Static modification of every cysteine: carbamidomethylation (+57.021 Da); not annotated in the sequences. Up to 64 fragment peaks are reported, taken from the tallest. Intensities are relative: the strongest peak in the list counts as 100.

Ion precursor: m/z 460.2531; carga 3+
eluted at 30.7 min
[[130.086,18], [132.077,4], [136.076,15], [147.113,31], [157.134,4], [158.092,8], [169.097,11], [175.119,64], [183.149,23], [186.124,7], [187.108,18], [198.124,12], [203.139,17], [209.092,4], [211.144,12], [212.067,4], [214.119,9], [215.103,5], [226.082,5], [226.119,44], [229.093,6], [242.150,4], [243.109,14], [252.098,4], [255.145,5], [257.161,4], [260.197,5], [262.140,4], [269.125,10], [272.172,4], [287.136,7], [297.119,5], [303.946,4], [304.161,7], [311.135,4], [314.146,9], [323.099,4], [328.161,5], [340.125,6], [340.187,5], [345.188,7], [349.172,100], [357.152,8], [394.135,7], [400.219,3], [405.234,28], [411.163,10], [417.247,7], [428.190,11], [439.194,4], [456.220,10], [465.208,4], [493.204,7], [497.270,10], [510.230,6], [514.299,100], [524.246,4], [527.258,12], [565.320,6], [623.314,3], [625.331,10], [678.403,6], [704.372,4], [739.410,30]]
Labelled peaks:
175.119	y1+
304.161	y2+
417.247	y3+
514.299	y4+
739.410	y6+
214.119	b2+
328.161	b3+
456.220	b4+
527.258	b5+
158.092	y1-NH3+
287.136	y2-NH3+
400.219	y3-NH3+
497.270	y4-NH3+
625.331	y5-NH3+
311.135	b3-NH3+
439.194	b4-NH3+
510.230	b5-NH3+
623.314	b6-NH3+
186.124	a2+
314.146	int. NQA
340.187	int. PIE
357.152	int. NNQ
428.190	int. NNQA
Candidates, best first:
1) VNNQALPQPIER (confident)
Chemical formula: C59H99N19O19
Monoisotopic mass: 1377.7365 Da
Precursor mass error: +0.7 ppm
Share of listed intensity explained: 41%
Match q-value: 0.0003
Precursor neutral mass: 1377.737 Da

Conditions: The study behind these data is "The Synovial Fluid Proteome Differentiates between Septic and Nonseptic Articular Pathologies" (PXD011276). The sample analysed here came from Equus caballus. Experimental condition: material: synovial fluid; health: osteochondrosis; extract: ProteoMiner low-abundance protein enrichment, on-bead tryptic digest. Enzyme: trypsin. The experiment used Q Exactive as its mass spectrometer.